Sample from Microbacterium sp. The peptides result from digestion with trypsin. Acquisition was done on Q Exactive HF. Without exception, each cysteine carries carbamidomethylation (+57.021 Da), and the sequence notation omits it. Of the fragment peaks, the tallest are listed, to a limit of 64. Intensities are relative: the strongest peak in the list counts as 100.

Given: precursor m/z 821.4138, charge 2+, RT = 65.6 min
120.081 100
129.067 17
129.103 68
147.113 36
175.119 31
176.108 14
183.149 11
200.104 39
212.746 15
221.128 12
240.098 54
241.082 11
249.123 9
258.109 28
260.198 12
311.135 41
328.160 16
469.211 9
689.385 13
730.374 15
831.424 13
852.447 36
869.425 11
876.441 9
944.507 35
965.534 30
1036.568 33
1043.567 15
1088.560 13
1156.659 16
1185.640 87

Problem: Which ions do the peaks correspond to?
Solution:
imm(F) 120.08
y1-H2O 129.10
y1 147.11
a2 221.13
b2 249.12
y2 260.20
y6 689.39
y7 852.45
y8 965.53
y9 1036.57

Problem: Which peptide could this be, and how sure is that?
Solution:
* FTNNEALYSNLDIK (confidence 99%)

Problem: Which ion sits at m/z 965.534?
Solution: The peak at m/z 965.534 is assigned to y8, which represents the last 8 residues (LYSNLDIK), charge 1+.

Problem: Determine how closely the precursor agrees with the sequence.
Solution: The calculated m/z equals 821.4096; accordingly, the error equals +5.1 ppm.

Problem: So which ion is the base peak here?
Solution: m/z 120.081 corresponds to imm(F), i.e. the immonium ion of phenylalanine.

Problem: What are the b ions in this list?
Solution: b2.